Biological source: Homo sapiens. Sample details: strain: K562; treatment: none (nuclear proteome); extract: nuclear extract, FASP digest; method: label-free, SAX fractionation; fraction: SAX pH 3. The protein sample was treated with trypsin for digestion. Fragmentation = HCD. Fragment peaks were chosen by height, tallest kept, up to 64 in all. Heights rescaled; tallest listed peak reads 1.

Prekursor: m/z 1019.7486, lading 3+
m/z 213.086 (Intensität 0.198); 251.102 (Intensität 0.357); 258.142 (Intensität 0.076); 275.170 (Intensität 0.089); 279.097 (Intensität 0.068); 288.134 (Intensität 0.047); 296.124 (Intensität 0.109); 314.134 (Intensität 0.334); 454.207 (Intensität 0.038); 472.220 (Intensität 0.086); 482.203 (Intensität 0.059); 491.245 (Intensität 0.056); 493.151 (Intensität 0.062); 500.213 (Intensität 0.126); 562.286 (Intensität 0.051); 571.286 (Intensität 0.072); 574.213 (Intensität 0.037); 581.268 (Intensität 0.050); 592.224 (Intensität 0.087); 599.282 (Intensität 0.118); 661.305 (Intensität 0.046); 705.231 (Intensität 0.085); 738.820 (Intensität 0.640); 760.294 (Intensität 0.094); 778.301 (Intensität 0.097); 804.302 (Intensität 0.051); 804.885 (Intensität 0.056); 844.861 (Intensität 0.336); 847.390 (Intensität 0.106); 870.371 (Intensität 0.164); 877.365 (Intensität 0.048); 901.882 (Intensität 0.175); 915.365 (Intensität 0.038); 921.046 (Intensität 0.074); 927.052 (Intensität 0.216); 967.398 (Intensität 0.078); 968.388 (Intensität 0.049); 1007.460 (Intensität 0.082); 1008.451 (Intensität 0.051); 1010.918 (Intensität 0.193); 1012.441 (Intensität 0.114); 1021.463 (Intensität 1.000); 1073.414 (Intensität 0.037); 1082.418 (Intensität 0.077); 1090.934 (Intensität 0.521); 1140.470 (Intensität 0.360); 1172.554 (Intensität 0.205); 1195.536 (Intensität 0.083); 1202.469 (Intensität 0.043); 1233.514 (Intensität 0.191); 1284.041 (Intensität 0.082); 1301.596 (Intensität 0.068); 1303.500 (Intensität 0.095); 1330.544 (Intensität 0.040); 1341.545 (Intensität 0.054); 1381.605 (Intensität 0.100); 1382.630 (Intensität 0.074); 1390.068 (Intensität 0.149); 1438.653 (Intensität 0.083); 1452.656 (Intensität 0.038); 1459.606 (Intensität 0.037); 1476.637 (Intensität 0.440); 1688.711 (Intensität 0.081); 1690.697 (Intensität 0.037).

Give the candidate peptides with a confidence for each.
DYPDTWVC[Carbamidomethyl]SMNPDPEQDRC[Carbamidomethyl]EASEQK (very high, 99%)

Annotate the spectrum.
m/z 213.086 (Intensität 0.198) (internal-PD); 251.102 (Intensität 0.357) (a2); 258.142 (Intensität 0.076) (y2-NH3); 275.170 (Intensität 0.089) (y2); 279.097 (Intensität 0.068) (b2); 288.134 (Intensität 0.047) (internal-TW); 296.124 (Intensität 0.109) (internal-PDT-H2O); 314.134 (Intensität 0.334) (internal-PDT); 454.207 (Intensität 0.038) (unassigned); 472.220 (Intensität 0.086) (unassigned); 482.203 (Intensität 0.059) (unassigned); 491.245 (Intensität 0.056) (y4); 493.151 (Intensität 0.062) (internal-C[Carbamidomethyl]SMN); 500.213 (Intensität 0.126) (internal-PDTW); 562.286 (Intensität 0.051) (y5); 571.286 (Intensität 0.072) (unassigned); 574.213 (Intensität 0.037) (b5-H2O); 581.268 (Intensität 0.050) (unassigned); 592.224 (Intensität 0.087) (b5); 599.282 (Intensität 0.118) (internal-PDTWV); 661.305 (Intensität 0.046) (unassigned); 705.231 (Intensität 0.085) (unassigned); 738.820 (Intensität 0.640) (y12(2+)); 760.294 (Intensität 0.094) (b6-H2O); 778.301 (Intensität 0.097) (b6); 804.302 (Intensität 0.051) (unassigned); 804.885 (Intensität 0.056) (unassigned); 844.861 (Intensität 0.336) (y14(2+)); 847.390 (Intensität 0.106) (unassigned); 870.371 (Intensität 0.164) (unassigned); 877.365 (Intensität 0.048) (b7); 901.882 (Intensität 0.175) (y15(2+)); 915.365 (Intensität 0.038) (unassigned); 921.046 (Intensität 0.074) (unassigned); 927.052 (Intensität 0.216) (y23(3+)); 967.398 (Intensität 0.078) (y16(2+)); 968.388 (Intensität 0.049) (unassigned); 1007.460 (Intensität 0.082) (y8); 1008.451 (Intensität 0.051) (unassigned); 1010.918 (Intensität 0.193) (y17(2+)); 1012.441 (Intensität 0.114) (unassigned); 1021.463 (Intensität 1.000) (unassigned); 1073.414 (Intensität 0.037) (unassigned); 1082.418 (Intensität 0.077) (y18-NH3(2+)); 1090.934 (Intensität 0.521) (y18(2+)); 1140.470 (Intensität 0.360) (y19(2+)); 1172.554 (Intensität 0.205) (unassigned); 1195.536 (Intensität 0.083) (unassigned); 1202.469 (Intensität 0.043) (unassigned); 1233.514 (Intensität 0.191) (y20(2+)); 1284.041 (Intensität 0.082) (y21(2+)); 1301.596 (Intensität 0.068) (unassigned); 1303.500 (Intensität 0.095) (unassigned); 1330.544 (Intensität 0.040) (unassigned); 1341.545 (Intensität 0.054) (y22(2+)); 1381.605 (Intensität 0.100) (unassigned); 1382.630 (Intensität 0.074) (unassigned); 1390.068 (Intensität 0.149) (y23(2+)); 1438.653 (Intensität 0.083) (unassigned); 1452.656 (Intensität 0.038) (unassigned); 1459.606 (Intensität 0.037) (y12-NH3); 1476.637 (Intensität 0.440) (y12); 1688.711 (Intensität 0.081) (y14); 1690.697 (Intensität 0.037) (unassigned).